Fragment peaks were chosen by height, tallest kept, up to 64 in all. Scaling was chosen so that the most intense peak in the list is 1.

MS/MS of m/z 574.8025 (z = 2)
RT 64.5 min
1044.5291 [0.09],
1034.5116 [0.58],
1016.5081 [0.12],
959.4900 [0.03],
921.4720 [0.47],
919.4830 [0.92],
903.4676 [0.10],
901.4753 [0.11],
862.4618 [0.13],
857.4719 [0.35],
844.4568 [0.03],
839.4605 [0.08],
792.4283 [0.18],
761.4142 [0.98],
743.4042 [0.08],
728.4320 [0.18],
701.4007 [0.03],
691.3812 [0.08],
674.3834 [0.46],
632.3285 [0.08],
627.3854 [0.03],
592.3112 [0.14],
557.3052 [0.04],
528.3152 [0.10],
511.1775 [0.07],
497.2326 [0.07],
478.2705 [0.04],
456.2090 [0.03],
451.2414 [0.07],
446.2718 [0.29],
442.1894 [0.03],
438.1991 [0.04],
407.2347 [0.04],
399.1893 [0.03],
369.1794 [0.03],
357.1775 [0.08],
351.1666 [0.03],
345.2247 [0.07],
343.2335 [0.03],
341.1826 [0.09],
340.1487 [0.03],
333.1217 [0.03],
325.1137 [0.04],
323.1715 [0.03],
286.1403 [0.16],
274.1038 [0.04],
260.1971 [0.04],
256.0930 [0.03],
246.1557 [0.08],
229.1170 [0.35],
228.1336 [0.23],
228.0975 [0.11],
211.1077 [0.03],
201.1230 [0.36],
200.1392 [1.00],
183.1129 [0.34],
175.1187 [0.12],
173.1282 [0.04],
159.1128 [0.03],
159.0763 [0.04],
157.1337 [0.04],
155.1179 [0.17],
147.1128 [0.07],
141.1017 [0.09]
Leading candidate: NIETVNAM[Oxidation]LK [0.99]
Theoretical neutral mass: 1147.5907 Da
Intensity explained: 33%
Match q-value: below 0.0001
Species: Bdellovibrio bacteriovorus
Measured neutral mass: 1147.590 Da
Order taken from the database: N1-I2
Peak identities: 147.11 y1 | 200.14 a2 | 211.11 b2-NH3 | 228.13 b2 | 260.20 y2 | 333.12 NAM[Oxidation] internal | 340.15 b3-NH3 | 343.23 y3-CH4SO | 357.18 b3 | 407.23 y3 | 478.27 y4 | 528.32 y5-CH4SO | 592.31 y5 | 627.39 y6-CH4SO | 691.38 y6 | 728.43 y7-CH4SO | 792.43 y7 | 857.47 y8-CH4SO | 903.47 y8-H2O | 921.47 y8
Looks chimeric with: LDGTSVETVAR, charge 2, m/z 574.30; its peaks: 175.12 y1 | 229.12 b2 | 246.16 y2 | 286.14 b3 | 345.22 y3 | 446.27 y4 | 674.38 y6 | 761.41 y7 | 862.46 y8 | 919.48 y9 | 1034.51 y10

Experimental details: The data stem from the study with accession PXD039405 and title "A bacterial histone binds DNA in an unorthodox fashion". Conditions of this sample: organism: Bdellovibrio bacteriovorus; material: cells; extract: whole cell extract; method: Q Exactive, HCD, 120 min gradient. The digesting enzyme was trypsin. Fragmentation type: HCD.